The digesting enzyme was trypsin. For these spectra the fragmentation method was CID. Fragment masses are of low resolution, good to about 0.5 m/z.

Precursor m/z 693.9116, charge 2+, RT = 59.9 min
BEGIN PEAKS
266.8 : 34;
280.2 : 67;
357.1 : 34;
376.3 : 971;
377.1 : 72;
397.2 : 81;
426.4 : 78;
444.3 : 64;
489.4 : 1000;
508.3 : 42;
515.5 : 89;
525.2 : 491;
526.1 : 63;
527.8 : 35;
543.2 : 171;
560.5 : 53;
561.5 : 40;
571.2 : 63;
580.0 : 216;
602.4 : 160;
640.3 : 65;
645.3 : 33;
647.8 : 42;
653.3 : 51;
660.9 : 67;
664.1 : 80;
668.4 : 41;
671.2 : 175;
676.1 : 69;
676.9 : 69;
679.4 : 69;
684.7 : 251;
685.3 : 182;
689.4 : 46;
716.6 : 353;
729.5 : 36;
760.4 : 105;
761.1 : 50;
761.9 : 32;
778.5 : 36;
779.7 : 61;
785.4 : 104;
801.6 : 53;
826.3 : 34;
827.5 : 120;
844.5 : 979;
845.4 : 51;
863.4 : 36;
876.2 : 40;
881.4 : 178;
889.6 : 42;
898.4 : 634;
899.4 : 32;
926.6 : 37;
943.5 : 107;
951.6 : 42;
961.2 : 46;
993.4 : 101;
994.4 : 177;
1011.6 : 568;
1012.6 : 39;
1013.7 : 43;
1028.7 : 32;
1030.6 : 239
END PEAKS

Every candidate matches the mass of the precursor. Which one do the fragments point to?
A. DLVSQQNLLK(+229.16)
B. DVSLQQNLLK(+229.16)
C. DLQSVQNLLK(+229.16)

Choice C, DLQSVQNLLK(+229.16). Series b and y, matched ions: 11 for A, 10 for B and 16 for C.

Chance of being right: 99%
Explained peaks:
  376.3 y1
  489.4 y2
  602.4 y3
  716.6 y4
  844.5 y5
  943.5 y6
  1030.6 y7
  580.0 y8^2
  357.1 b3
  444.3 b4
  543.2 b5
  671.2 b6
  785.4 b7
  898.4 b8
  1011.6 b9
  827.5 y5-17
  926.6 y6-17
  525.2 b5-18
  653.3 b6-18
  881.4 b8-17
  993.4 b9-18
  994.4 b9-17
  684.7 parent-18^2
  377.1 y1 M+1
  845.4 y5 M+1
  899.4 b8 M+1